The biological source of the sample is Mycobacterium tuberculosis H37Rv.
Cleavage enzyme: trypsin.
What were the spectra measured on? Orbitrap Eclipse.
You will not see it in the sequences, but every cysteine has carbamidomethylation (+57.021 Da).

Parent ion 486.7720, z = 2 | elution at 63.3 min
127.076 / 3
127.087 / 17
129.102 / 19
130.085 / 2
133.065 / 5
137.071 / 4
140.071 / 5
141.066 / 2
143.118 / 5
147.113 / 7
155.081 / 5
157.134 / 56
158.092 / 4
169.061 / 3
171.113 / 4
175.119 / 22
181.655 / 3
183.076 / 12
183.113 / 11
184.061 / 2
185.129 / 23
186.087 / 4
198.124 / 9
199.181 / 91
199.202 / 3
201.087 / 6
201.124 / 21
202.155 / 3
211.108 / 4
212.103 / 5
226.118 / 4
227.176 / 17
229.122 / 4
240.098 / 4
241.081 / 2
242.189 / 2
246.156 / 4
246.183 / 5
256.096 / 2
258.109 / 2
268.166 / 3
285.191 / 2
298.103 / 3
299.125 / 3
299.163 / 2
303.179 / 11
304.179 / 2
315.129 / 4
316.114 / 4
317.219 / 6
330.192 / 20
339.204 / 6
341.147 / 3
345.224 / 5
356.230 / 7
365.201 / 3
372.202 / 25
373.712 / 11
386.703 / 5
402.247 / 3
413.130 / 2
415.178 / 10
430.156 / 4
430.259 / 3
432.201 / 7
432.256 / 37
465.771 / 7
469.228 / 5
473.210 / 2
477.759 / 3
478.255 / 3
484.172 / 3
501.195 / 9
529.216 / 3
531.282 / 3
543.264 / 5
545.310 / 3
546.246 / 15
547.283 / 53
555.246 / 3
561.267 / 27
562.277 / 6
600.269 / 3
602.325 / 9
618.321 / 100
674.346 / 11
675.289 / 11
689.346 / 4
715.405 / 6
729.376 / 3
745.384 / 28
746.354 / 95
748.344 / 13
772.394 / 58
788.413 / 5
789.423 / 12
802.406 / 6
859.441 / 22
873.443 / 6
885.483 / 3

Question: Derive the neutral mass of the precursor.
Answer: Mass (neutral) 971.529 Da, computed as (m/z − 1.00728) × 2.

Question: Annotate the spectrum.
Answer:
mz,ion
147.113,y1
246.183,y2
317.219,y3
689.346,y6
859.441,y8
227.176,b2
129.102,y1-H2O
130.085,y1-NH3
199.181,a2
478.255,precursor-NH3^2
298.103,int EDA-H2O
315.129,int GQE
316.114,int EDA
430.156,int GQED

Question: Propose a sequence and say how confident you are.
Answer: IIGQEDAVK (prob. 99%)
Further peaks fit a co-eluting peptide: EVALEEGAR [z=2] - y1 175.119, y2 246.156, y3 303.179, y5 561.267, y6 674.346, y7 745.384